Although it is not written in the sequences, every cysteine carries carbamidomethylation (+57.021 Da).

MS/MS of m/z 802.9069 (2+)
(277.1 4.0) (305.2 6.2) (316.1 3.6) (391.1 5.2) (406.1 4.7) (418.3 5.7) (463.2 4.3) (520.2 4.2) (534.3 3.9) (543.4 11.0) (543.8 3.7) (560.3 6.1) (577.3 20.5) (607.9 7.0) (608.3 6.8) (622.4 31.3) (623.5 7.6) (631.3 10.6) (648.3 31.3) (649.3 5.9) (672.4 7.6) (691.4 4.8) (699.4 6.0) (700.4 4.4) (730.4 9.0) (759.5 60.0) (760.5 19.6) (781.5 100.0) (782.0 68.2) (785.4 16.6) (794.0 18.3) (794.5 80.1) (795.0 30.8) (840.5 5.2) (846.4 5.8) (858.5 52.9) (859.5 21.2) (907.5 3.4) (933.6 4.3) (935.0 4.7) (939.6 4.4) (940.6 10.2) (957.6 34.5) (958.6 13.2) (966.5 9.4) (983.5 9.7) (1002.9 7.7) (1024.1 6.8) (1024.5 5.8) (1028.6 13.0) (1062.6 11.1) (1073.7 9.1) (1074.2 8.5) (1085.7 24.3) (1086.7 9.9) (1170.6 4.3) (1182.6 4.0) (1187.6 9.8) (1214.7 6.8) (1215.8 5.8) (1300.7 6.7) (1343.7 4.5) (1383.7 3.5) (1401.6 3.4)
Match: (+43.01)-AFEEGAVVHGFLTGK
Conf.: 0.75
Alternatives: another sequence or form [0.25]
Precursor neutral mass: 1603.799 Da
Peak labels: 305.2 is y3 | 391.1 is b3 | 418.3 is y4 | 520.2 is b4 | 543.4 is y11^2+ | 560.3 is b5-NH3 | 577.3 is b5 | 607.9 is y12^2+ | 622.4 is y6 | 623.5 is y6 isotope | 631.3 is b6-NH3 | 648.3 is b6 | 649.3 is b6 isotope | 672.4 is y13^2+ | 759.5 is y7 | 760.5 is y7 isotope | 794.0 is precursor-H2O^2+ | 840.5 is y8-H2O | 846.4 is b8 | 858.5 is y8 | 859.5 is y8 isotope | 939.6 is y9-H2O | 940.6 is y9-NH3 | 957.6 is y9 | 958.6 is y9 isotope | 966.5 is b9-NH3 | 983.5 is b9 | 1028.6 is y10 | 1085.7 is y11 | 1086.7 is y11 isotope | 1170.6 is b11-NH3 | 1187.6 is b11 | 1214.7 is y12 | 1215.8 is y12 isotope | 1300.7 is b12 | 1343.7 is y13 | 1383.7 is b13-H2O | 1401.6 is b13

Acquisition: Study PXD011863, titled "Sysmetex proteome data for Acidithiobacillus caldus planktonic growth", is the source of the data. The sample was taken from Acidithiobacillus caldus. Sample details: material: planktonic cells. The protein sample was treated with trypsin for digestion. MS used: LTQ Orbitrap Elite. Low-resolution MS/MS; allow 0.5 m/z on fragment masses.